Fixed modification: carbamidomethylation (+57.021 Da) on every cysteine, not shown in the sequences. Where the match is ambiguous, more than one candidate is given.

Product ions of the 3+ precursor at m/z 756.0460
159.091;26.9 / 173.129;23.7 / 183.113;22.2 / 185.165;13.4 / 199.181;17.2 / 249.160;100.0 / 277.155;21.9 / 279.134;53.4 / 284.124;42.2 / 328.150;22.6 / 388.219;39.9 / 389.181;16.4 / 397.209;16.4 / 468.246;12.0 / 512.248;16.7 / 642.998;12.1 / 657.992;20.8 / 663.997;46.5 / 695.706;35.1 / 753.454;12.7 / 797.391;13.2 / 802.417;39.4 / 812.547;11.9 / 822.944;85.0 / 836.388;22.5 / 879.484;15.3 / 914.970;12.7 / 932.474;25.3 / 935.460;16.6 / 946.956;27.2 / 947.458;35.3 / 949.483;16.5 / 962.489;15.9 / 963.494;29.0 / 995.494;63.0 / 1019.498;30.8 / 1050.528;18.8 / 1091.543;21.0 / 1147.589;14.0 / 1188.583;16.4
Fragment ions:
- 388.219: y4
- 802.417: y8
- 949.483: y9
- 1050.528: y10
- 797.391: y15^2
- 995.494: y19^2
- 663.997: y19^3
- 277.155: b2
- 932.474: b9
- 963.494: y19-64^2
- 249.160: a2
- 284.124: internal PGE
- 397.209: internal IPGE
- 468.246: internal PGEIA
Candidate peptides:
1. YIPGEIASTFHTFPVM[+15.9949]APGSK 90%
Elemental formula: C105H156N24O30S
Intensity explained: 44%
Backbone bonds with an ion: 7 of 20
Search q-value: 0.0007
Source protein: RNA exonuclease 1 (RNH70, P53331)
Protein's organism: Saccharomyces cerevisiae
Measured neutral mass: 2265.116 Da
Order taken from the database: Y1-I2, P3-I6, A7-T9, F10-H11, P14-A17, P18-K21

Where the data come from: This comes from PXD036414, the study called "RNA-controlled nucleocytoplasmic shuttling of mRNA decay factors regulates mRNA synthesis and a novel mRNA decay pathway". Source species: Saccharomyces cerevisiae. Sample conditions: treatment: anti-FLAG pull-down (bait Xrn1-FLAG); extract: SDS-PAGE in-gel tryptic digest. Digestion was done with trypsin. Fragmentation by HCD; spectra measured on Q Exactive.